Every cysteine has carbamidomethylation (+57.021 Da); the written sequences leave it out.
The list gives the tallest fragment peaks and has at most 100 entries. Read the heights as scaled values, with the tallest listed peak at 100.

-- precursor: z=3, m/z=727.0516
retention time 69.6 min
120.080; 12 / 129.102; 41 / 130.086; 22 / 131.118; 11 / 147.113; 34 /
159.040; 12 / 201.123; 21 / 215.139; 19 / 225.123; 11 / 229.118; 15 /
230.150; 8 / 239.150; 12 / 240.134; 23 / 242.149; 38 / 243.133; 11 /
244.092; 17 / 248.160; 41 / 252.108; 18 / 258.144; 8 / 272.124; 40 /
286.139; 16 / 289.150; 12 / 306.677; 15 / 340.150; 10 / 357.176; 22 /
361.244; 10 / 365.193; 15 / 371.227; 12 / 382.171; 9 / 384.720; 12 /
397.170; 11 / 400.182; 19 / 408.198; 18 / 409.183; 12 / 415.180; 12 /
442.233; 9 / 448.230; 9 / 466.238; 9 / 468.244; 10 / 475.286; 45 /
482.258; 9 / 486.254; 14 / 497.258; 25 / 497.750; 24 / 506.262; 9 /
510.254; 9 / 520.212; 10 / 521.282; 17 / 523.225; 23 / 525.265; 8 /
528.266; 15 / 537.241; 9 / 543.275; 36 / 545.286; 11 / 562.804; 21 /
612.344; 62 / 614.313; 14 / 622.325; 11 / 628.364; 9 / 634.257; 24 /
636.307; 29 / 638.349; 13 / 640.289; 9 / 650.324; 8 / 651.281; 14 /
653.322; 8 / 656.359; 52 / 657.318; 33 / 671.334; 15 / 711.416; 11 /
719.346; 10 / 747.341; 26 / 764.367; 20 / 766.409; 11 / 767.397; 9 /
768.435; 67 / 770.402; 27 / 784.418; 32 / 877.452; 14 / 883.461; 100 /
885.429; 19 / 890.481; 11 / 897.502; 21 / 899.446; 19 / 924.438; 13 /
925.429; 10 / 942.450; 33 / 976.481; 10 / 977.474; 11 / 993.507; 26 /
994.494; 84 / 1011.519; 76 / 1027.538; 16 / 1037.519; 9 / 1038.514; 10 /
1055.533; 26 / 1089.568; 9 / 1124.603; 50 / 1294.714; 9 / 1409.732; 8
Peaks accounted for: 147.113 = y1, 248.160 = y2, 361.244 = y3, 475.286 = y4, 612.344 = y5, 306.677 = y5++, 711.416 = y6, 768.435 = y7, 384.720 = y7++, 883.461 = y8, 442.233 = y8++, 1011.519 = y9, 506.262 = y9++, 1124.603 = y10, 562.804 = y10++, 1294.714 = y12, 1409.732 = y13, 890.481 = y16++, 159.040 = b1, 272.124 = b2, 400.182 = b3, 657.318 = b5, 770.402 = b6, 885.429 = b7, 942.450 = b8, 1055.533 = b9, 528.266 = b9++, 129.102 = y1-H2O, 130.086 = y1-NH3, 230.150 = y2-H2O, 993.507 = y9-H2O, 994.494 = y9-NH3, 497.258 = y9-H2O++, 497.750 = y9-NH3++, 382.171 = b3-H2O, 640.289 = b5-NH3, 924.438 = b8-H2O, 925.429 = b8-NH3, 1037.519 = b9-H2O, 1038.514 = b9-NH3, 1027.538 = a9, 201.123 = LD-CO internal, 215.139 = IT internal, 225.123 = EL-H2O internal, 229.118 = LD internal, 240.134 = KE-H2O internal, 242.149 = LQ internal, 243.133 = EL internal, 244.092 = QD internal, 252.108 = HN internal, 258.144 = KE internal, 286.139 = LDG internal, 357.176 = IQD internal, 365.193 = HNI internal, 371.227 = KEL internal, 408.198 = GVHN internal, 409.183 = DGVH internal, 415.180 = ELDG internal, 466.238 = HNIT internal, 486.254 = KELD internal
Sequence: (carb)-DLQKELDGIIQDGVHNITK
Confidence: very strong, 99%
Chemical formula: C93H155N27O33
Monoisotopic mass: 2178.1281 Da
Mass error: +2.3 ppm
Share of listed intensity explained: 70%
Neutral mass: 2178.133 Da
Order not fixed by the main ion series: K4-E5

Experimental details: The sample under study is from Homo sapiens. Proteolytic enzyme: trypsin. Fragmentation used: HCD.